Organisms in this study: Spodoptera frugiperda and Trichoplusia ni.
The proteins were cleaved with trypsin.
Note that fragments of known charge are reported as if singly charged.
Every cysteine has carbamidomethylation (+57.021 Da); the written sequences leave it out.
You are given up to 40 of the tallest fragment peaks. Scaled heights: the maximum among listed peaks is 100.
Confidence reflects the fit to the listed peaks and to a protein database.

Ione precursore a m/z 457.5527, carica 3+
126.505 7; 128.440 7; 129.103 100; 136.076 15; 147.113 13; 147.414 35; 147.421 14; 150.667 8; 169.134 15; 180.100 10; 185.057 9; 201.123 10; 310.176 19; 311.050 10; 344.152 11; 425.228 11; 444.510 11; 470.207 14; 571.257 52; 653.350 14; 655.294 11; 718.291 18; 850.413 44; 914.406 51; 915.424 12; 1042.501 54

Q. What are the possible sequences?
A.
1) NDVKPVM[Oxidation]TCYK	0.99

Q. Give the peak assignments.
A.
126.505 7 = ?; 128.440 7 = ?; 129.103 100 = y1-H2O; 136.076 15 = imm Y; 147.113 13 = y1; 147.414 35 = ?; 147.421 14 = ?; 150.667 8 = ?; 169.134 15 = ?; 180.100 10 = ?; 185.057 9 = ?; 201.123 10 = ?; 310.176 19 = y2; 311.050 10 = ?; 344.152 11 = ?; 425.228 11 = ?; 444.510 11 = ?; 470.207 14 = y3; 571.257 52 = y4; 653.350 14 = b6; 655.294 11 = ?; 718.291 18 = y5; 850.413 44 = y7-CH4SO; 914.406 51 = y7; 915.424 12 = ?; 1042.501 54 = y8

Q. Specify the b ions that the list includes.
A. b6.

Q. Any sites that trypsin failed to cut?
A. Missed cleavages: none.